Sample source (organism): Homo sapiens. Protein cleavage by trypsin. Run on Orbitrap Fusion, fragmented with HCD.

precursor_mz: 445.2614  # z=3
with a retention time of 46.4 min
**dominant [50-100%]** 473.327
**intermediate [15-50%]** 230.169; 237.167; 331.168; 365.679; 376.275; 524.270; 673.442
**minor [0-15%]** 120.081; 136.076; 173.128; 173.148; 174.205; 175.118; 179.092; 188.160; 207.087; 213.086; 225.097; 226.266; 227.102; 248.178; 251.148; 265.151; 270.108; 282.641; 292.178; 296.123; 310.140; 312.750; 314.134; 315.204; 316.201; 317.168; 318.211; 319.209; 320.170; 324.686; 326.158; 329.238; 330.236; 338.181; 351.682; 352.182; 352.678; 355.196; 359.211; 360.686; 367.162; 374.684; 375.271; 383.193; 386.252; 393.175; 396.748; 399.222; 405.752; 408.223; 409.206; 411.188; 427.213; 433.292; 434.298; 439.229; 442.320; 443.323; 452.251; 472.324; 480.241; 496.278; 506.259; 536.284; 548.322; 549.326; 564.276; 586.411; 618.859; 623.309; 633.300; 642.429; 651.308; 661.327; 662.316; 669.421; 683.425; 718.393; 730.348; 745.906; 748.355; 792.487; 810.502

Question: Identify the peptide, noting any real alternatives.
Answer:
#1 [+229.1629]-SESQSLPK[+229.1629] - probable

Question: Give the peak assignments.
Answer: tag ion at 230.169 | y2++ at 237.167 | y1 at 376.275 | y2 at 473.327 | y3 at 586.411 | b4 at 661.327 | y4 at 673.442 | b5-H2O at 730.348

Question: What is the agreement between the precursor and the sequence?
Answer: Since the calculated m/z is 445.2624, the error works out to -2.3 ppm.

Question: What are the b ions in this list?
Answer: b4.

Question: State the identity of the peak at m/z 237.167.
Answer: m/z 237.167 represents y2++, namely the last 2 residues (PK), charge 2+.

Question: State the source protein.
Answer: RAD51-associated protein 1 (RAD51AP1, Q96B01), residues 270 to 277.